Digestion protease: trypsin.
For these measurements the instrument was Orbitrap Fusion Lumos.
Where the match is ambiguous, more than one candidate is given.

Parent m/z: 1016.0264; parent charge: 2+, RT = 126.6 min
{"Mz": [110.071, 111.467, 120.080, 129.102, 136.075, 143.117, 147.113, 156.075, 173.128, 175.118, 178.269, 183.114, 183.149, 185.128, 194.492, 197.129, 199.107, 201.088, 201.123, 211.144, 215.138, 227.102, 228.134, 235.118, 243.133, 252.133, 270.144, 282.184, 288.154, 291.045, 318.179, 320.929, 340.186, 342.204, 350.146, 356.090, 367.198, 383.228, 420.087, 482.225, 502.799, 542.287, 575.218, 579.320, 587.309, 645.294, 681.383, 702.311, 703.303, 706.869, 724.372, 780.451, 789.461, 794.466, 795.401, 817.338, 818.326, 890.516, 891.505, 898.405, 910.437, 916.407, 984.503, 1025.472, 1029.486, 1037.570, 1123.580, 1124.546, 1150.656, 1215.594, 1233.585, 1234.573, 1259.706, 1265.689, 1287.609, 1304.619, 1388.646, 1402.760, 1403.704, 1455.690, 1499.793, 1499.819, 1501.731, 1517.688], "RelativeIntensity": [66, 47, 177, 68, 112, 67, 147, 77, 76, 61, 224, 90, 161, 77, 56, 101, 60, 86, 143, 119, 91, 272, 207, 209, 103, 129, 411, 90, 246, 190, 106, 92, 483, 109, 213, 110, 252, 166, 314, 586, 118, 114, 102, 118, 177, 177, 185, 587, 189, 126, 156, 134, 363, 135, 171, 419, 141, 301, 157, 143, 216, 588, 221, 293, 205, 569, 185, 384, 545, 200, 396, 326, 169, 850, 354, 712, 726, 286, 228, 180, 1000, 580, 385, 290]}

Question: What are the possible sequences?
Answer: LSSLLNVAGFIVDGYN[+0.9840]GYK
Match confidence: high

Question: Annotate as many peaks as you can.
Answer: 120.080 = Imm-F, 129.102 = y1-H2O, 136.075 = Imm-Y, 147.113 = y1, 173.128 = a2, 183.114 = b2-H2O, 201.123 = b2, 228.134 = int VAG, 270.144 = b3-H2O, 288.154 = b3, 318.179 = int GFI, 367.198 = y3, 383.228 = b4-H2O, 482.225 = y4, 645.294 = y5, 702.311 = y6, 780.451 = b8-H2O, 817.338 = y7, 898.405 = y8-H2O, 916.407 = y8, 1029.486 = y9, 1233.585 = y11, 1287.609 = y12-NH3, 1304.619 = y12, 1403.704 = y13

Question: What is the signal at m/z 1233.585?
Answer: m/z 1233.585 is labelled y11, which refers to the last 11 residues (GFIVDGYNGYK), charge 1+.

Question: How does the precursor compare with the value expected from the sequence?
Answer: Calculation gives m/z 1016.0253, hence an error of +1.1 ppm.

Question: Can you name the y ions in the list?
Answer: y1, y3, y4, y5, y6, y7, y8, y9, y11, y12 and y13.

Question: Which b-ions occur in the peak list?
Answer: b2 and b3.